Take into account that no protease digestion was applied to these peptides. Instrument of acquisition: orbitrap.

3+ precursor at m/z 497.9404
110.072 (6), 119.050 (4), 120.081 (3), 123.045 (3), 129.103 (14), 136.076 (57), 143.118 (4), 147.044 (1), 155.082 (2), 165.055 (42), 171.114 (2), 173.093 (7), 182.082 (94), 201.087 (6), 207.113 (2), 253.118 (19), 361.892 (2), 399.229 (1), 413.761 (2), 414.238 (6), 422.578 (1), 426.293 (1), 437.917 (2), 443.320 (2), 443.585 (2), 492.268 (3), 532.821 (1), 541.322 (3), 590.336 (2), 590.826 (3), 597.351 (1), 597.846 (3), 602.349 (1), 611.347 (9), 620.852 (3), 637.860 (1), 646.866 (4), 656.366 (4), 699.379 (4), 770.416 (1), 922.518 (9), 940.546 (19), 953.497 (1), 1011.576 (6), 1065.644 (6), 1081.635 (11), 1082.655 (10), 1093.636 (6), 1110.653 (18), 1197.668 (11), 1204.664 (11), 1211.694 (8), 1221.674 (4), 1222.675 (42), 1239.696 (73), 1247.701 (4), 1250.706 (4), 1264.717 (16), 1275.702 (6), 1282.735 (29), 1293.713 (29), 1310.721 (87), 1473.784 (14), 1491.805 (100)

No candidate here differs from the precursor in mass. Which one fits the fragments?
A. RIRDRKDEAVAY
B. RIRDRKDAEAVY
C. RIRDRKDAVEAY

Best fit: C
How many b and y ions match? 7 for A, 6 for B and 9 for C.

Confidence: 0.99
Assignments:
mz,ion
136.076,Imm-Y
143.118,int(AV-CO)
171.114,int(AV)
173.093,int(EA-CO)
182.082,y(1)
201.087,int(EA)
253.118,y(2)
414.238,int(KDAV)
426.293,b(3)
492.268,precursor-NH3+++
541.322,b(4)
611.347,b(10)-H2O++
646.866,b(11)-H2O++
940.546,b(7)
1011.576,b(8)
1082.655,a(9)
1110.653,b(9)
1211.694,a(10)
1221.674,b(10)-H2O
1222.675,b(10)-NH3
1239.696,b(10)
1282.735,a(11)
1293.713,b(11)-NH3
1310.721,b(11)
1491.805,precursor